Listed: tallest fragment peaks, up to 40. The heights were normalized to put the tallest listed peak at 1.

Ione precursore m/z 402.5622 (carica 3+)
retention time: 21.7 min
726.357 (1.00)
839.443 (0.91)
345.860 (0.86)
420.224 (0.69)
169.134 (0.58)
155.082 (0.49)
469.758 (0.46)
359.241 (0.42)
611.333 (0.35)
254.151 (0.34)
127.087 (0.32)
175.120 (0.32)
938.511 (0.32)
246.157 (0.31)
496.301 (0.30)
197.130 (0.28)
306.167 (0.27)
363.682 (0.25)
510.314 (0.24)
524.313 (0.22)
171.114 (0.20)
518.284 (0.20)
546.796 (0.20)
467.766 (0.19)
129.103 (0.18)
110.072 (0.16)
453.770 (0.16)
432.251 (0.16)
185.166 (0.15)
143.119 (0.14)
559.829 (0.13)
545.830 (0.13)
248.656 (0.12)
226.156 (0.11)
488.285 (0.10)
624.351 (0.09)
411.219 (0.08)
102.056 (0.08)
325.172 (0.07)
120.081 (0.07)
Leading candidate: LGPVIDDHLAR
Confidence: secure
Elemental formula: C53H88N16O16
Calculated monoisotopic mass: 1204.6564 Da
Error: +6.9 ppm
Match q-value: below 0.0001
Protein match: Phosphodiesterase (C3Y92_10625, A0A4P6HKF9)
Observed mass: 1204.665 Da
Peak identities: 726.357 [y6], 839.443 [y7], 345.860 [y9³⁺], 420.224 [y7²⁺], 169.134 [int PV-CO], 155.082 [int GP], 469.758 [y8²⁺], 359.241 [y3], 611.333 [y5], 254.151 [int GPV], 127.087 [int GP-CO], 175.120 [y1], 938.511 [y8], 246.157 [y2], 496.301 [y4], 197.130 [int PV], 306.167 [y5²⁺], 363.682 [y6²⁺], 171.114 [b2], 518.284 [y9²⁺], 546.796 [y10²⁺], 110.072 [Imm-H], 143.119 [a2], 248.656 [y4²⁺], 411.219 [y7-H2O²⁺]

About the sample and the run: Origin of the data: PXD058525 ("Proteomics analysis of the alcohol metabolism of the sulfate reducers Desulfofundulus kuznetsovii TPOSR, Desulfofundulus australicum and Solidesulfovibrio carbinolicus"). Recorded for this sample: material: cells; genotype: wild type; treatment: electron donor: methanol; dose: 20 mM; medium: sulfate basal medium with cobalt and vitamin B12; time: mid-exponential phase. Proteins were subjected to digestion with trypsin. MS2 spectra: HCD, acquired on Orbitrap Exploris 480.